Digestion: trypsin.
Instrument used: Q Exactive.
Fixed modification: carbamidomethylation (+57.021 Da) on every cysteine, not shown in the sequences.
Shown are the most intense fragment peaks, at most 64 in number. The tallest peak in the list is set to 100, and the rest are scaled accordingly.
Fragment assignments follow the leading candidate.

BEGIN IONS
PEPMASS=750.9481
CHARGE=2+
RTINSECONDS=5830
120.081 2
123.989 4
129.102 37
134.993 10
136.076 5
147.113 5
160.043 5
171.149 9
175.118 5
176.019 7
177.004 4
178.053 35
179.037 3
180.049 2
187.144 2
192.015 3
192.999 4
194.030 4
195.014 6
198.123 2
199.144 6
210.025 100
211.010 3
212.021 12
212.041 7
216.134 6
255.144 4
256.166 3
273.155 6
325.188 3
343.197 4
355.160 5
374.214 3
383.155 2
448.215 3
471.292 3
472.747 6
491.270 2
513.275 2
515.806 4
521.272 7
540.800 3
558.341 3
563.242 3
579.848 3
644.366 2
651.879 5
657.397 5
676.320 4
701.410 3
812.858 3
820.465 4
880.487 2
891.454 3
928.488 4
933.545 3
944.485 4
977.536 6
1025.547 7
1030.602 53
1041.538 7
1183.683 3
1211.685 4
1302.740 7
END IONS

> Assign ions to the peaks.
175.118 (y1) | 374.214 (y3) | 558.341 (y5) | 657.397 (y6) | 820.465 (y7) | 933.545 (y8) | 1030.602 (y9) | 515.806 (y9++) | 579.848 (y10++) | 1302.740 (y12) | 651.879 (y12++) | 701.410 (y13++) | 199.144 (b2) | 256.166 (b3) | 343.197 (b4) | 471.292 (b5) | 325.188 (b4-H2O) | 171.149 (a2) | 255.144 (int GSK-H2O) | 273.155 (int GSK) | 136.076 (imm. Y)

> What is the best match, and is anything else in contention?
VVGSKPLYVALAQR
Assignment confidence: 0.99

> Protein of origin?
Polyadenylate-binding protein (pAbp, P21187), residues 351 to 364.